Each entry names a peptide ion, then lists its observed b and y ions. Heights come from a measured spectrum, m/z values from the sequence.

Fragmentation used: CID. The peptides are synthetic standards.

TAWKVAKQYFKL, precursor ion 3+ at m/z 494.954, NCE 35
173.092 [5.4%] b_2,
204.136 [0.1%] y_3 2+,
244.137 [0.1%] b_4 2+,
260.197 [2.1%] y_2,
285.668 [0.2%] y_4 2+,
329.190 [0.1%] b_6 2+,
349.697 [2.1%] y_5 2+,
359.171 [1.9%] b_3,
393.237 [0.6%] b_7 2+,
407.265 [3.0%] y_3,
413.745 [2.8%] y_6 2+,
449.263 [2.6%] y_7 2+,
457.266 [7.4%] b_8 2+,
487.266 [0.6%] b_4,
498.797 [0.2%] y_8 2+,
538.798 [0.8%] b_9 2+,
562.845 [6.6%] y_9 2+,
570.329 [6.6%] y_4,
586.335 [1.6%] b_5,
612.332 [2.5%] b_10 2+,
655.885 [100.0%] y_10 2+,
676.380 [19.7%] b_11 2+,
691.403 [8.7%] y_11 2+,
698.387 [3.7%] y_5,
785.467 [4.5%] b_7,
826.482 [0.5%] y_6,
897.519 [0.9%] y_7,
913.525 [0.1%] b_8,
996.588 [2.0%] y_8,
1076.589 [0.3%] b_9,
1124.683 [0.1%] y_9,
1223.657 [0.7%] b_10

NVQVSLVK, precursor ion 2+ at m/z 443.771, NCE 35
147.113 [2.4%] y_1,
214.119 [26.5%] b_2,
246.181 [2.8%] y_2,
337.216 [1.6%] y_6 2+,
342.177 [8.7%] b_3,
359.265 [1.9%] y_3,
386.750 [7.7%] y_7 2+,
528.278 [1.1%] b_5,
545.366 [15.8%] y_5,
641.362 [0.9%] b_6,
673.424 [100.0%] y_6,
740.430 [6.0%] b_7,
772.493 [0.8%] y_7

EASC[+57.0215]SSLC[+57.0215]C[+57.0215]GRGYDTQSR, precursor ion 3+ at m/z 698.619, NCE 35
201.087 [0.1%] b_2,
246.132 [0.4%] y_4 2+,
262.151 [1.4%] y_2,
288.119 [1.8%] b_3,
385.177 [1.8%] y_6 2+,
390.210 [1.9%] y_3,
448.150 [2.3%] b_4,
491.257 [7.4%] y_4,
491.739 [7.4%] y_8 2+,
520.249 [10.2%] y_9 2+,
535.182 [2.4%] b_5,
600.265 [18.8%] y_10 2+,
606.284 [7.1%] y_5,
622.214 [2.0%] b_6,
634.744 [13.4%] b_11 2+,
663.255 [18.7%] b_12 2+,
680.280 [100.0%] y_11 2+,
735.298 [3.3%] b_7,
736.822 [17.5%] y_12 2+,
744.787 [0.7%] b_13 2+,
769.348 [2.6%] y_6,
780.338 [18.0%] y_13 2+,
802.300 [1.8%] b_14 2+,
823.854 [45.5%] y_14 2+,
826.369 [10.0%] y_7,
852.824 [1.1%] b_15 2+,
895.328 [1.6%] b_8,
903.869 [4.7%] y_15 2+,
916.853 [1.2%] b_16 2+,
947.385 [12.3%] y_16 2+,
960.369 [1.5%] b_17 2+,
982.470 [2.2%] y_8,
982.904 [2.2%] y_17 2+,
1039.492 [1.0%] y_9,
1055.359 [1.3%] b_9,
1112.380 [1.7%] b_10,
1199.522 [0.2%] y_10,
1268.482 [0.6%] b_11,
1325.503 [0.2%] b_12,
1472.637 [0.1%] y_12